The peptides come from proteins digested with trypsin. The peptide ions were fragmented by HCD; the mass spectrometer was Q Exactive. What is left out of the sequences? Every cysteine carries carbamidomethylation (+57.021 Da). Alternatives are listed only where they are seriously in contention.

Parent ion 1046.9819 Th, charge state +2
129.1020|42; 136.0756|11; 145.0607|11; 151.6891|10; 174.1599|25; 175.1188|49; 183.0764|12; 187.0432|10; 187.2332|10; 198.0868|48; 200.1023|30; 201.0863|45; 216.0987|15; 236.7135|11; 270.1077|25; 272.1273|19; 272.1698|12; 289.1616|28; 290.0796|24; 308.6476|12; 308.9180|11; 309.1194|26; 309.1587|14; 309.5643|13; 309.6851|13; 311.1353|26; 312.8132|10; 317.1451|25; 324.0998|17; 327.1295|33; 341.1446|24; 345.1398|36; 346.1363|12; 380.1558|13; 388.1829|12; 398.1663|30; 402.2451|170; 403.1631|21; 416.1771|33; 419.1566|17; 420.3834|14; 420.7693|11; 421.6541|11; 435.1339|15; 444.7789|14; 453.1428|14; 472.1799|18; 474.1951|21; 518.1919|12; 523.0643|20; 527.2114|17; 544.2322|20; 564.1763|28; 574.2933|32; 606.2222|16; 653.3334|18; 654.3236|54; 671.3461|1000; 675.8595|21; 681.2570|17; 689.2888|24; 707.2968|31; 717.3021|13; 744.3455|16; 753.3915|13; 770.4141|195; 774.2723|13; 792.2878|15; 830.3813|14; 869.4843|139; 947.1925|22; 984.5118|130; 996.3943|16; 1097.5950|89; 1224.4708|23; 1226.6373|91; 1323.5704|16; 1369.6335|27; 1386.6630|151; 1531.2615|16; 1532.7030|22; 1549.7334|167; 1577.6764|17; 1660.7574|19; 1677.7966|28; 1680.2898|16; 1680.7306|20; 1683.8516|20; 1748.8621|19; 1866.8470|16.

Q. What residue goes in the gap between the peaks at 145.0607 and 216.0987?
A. The step is 71.0380; alanine (A) has residue mass 71.0371 and matches it.

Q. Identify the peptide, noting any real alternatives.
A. GSAEAQYCELDVVPGDLNR
Confidence: high
Other candidates: none in contention

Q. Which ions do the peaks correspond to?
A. 175.1188 y_1 | 289.1616 y_2 | 402.2451 y_3 | 574.2933 y_5 | 671.3461 y_6 | 770.4141 y_7 | 869.4843 y_8 | 984.5118 y_9 | 1097.5950 y_10 | 1226.6373 y_11 | 1386.6630 y_12 | 1549.7334 y_13 | 1677.7966 y_14 | 145.0607 b_2 | 216.0987 b_3 | 345.1398 b_4 | 416.1771 b_5 | 544.2322 b_6 | 707.2968 b_7 | 653.3334 y_6-H2O | 654.3236 y_6-NH3 | 753.3915 y_7-NH3 | 1369.6335 y_12-NH3 | 1532.7030 y_13-NH3 | 1660.7574 y_14-NH3 | 198.0868 b_3-H2O | 327.1295 b_4-H2O | 398.1663 b_5-H2O | 527.2114 b_6-NH3 | 689.2888 b_7-H2O | 317.1451 a_4 | 388.1829 a_5 | 183.0764 internal AE-H2O | 200.1023 internal AQ | 201.0863 internal AE | 270.1077 internal PGD | 290.0796 internal CE | 324.0998 internal YC | 403.1631 internal CEL | 435.1339 internal YCE-H2O | 453.1428 internal YCE | 518.1919 internal CELD | 136.0756 immonium Y